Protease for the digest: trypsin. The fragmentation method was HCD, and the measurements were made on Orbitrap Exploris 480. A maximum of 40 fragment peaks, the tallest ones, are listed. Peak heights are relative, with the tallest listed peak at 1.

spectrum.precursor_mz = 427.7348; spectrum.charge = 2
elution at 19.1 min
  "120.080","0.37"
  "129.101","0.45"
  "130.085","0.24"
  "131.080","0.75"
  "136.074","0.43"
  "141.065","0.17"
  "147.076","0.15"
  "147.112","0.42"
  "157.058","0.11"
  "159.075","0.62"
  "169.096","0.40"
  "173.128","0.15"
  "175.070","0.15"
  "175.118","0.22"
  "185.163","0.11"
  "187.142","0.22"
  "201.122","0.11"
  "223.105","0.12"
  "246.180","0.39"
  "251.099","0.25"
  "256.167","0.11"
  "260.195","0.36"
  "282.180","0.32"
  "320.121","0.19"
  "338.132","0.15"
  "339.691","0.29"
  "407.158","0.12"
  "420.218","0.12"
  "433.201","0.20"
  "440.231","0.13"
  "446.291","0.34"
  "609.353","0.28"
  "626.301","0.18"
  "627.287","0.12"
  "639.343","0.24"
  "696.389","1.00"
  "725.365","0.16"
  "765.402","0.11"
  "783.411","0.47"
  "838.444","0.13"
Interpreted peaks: y1+ = 147.112 | y2+ = 246.180 | y4+ = 446.291 | y5+ = 609.353 | y6+ = 696.389 | y7+ = 783.411 | b2+ = 159.075 | y1-H2O+ = 129.101 | y1-NH3+ = 130.085 | y6-H2O++ = 339.691 | y7-H2O+ = 765.402 | b2-H2O+ = 141.065 | a2+ = 131.080 | int SS-CO = 147.076 | int SS-H2O = 157.058 | int SI-CO = 173.128 | int SS = 175.070 | int SI = 201.122 | int SY-CO = 223.105 | int SY = 251.099 | int SSY-H2O = 320.121 | int SSY = 338.132 | imm Y = 136.074
Candidate: ASSYSIVK - 0.99
Molecular formula: C38H63N9O13; Monoisotopic mass: 853.4545 Da; Bonds covered: 6 of 7; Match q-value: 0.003; Order not shown by the fragments: S5-I6